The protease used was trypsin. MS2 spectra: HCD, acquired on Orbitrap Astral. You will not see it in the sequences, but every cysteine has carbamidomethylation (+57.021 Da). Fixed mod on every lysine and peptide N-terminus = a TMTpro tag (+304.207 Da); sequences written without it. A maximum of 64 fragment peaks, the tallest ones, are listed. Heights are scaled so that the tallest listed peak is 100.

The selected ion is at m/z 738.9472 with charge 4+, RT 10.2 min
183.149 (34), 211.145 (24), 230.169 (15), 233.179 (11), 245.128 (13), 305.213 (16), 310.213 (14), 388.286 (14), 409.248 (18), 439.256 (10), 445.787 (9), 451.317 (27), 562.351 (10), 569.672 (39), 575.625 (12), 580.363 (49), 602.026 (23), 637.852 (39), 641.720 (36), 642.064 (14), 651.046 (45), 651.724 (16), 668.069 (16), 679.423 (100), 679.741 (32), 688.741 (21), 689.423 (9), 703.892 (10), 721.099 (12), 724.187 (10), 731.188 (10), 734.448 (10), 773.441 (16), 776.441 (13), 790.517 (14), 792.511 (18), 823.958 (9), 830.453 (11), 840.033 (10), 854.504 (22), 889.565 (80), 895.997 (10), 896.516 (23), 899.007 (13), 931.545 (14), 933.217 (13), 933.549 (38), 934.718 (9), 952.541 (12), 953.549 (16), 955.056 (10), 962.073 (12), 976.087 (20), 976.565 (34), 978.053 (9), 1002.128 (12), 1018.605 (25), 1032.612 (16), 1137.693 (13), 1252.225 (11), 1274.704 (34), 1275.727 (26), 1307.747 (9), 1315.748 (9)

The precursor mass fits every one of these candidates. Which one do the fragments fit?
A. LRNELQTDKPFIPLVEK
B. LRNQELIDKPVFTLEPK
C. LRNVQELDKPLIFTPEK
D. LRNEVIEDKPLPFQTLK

Answer: A
Matched b and y ion counts: 16 for A, 2 for B, 2 for C and 4 for D.

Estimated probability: 99%
Assignments:
* 183.149 = internal IP-28
* 211.145 = internal IP
* 245.128 = internal PF
* 305.213 = intact tag
* 310.213 = internal PLV
* 409.248 = b4(2+)
* 439.256 = internal PLVE
* 451.317 = y1
* 562.351 = y2-18
* 569.672 = b9(3+)
* 580.363 = y2
* 602.026 = b10(3+)
* 637.852 = b8(2+)
* 651.046 = b11(3+)
* 679.423 = y3
* 688.741 = b12(3+)
* 721.099 = b13(3+)
* 734.448 = prec-18(4+)
* 790.517 = internal KPFI
* 792.511 = y4
* 840.033 = y9(2+)
* 889.565 = y5
* 1032.612 = b12(2+)
* 1137.693 = b14(2+)
* 1274.704 = b8